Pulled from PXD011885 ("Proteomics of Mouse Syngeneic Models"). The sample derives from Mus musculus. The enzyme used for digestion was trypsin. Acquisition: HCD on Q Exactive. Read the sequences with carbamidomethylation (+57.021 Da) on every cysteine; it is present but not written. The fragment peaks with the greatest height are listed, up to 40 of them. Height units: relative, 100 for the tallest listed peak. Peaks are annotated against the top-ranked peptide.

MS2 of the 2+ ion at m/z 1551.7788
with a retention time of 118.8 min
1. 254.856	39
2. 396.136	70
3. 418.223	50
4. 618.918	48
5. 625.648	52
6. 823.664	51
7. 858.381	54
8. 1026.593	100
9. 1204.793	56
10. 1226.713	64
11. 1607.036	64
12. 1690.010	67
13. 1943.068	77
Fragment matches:
y9 1026.593
y18 1943.068
y11 1226.713
Peptide call: GSASESPSASVAEATTTDVQVTPTALLQLDR, tentative, 60%